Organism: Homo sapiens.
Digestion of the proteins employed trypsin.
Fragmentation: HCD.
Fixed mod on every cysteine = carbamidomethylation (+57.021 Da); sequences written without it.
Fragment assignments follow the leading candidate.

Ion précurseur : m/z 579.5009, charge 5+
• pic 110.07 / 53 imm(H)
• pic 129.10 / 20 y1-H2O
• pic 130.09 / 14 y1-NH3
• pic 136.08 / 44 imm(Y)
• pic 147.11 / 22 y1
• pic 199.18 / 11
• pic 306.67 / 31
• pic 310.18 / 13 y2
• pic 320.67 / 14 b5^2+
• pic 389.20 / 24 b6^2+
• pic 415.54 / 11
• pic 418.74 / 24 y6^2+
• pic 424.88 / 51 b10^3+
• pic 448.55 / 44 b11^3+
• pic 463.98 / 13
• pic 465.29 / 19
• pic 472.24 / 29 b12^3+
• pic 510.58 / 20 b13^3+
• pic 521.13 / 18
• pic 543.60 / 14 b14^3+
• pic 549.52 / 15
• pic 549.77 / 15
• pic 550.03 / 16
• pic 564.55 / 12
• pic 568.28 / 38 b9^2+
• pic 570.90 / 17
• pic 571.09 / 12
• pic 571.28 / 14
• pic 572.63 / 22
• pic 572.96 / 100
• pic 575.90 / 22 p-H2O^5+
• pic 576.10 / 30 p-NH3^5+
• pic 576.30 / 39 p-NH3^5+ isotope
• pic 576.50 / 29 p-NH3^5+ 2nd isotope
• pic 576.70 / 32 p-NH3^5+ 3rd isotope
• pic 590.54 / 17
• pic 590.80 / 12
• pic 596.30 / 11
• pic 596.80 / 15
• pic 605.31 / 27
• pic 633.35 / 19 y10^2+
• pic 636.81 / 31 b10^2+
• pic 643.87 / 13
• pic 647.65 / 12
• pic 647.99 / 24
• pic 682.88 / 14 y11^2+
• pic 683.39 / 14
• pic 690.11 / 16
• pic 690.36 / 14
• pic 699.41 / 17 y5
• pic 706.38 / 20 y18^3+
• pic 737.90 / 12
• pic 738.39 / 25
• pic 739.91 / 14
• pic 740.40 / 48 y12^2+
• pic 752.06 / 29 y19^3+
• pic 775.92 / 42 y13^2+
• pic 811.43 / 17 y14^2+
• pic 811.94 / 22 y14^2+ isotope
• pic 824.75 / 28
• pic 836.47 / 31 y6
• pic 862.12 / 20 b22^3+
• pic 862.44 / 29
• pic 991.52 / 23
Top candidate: HKNPYHNLMHAADVTQTVHYLLYK
Confidence in the match: 99%
Alternative assignments: none close
Modifications: none
Formula: C132H197N37O35S
Calculated monoisotopic mass: 2892.4494 Da
Mass error: +6.5 ppm
Share of listed intensity explained: 58%
Bond coverage: 12 of 23
Source protein: Dual specificity calcium/calmodulin-dependent 3',5'-cyclic nucleotide phosphodiesterase 1C (PDE1C, Q14123)
Protein positions: 223-246
Protein's organism: Homo sapiens
Residues whose order the peaks leave open: H1-Y5, N7-M9, T15-V18, Y20-L22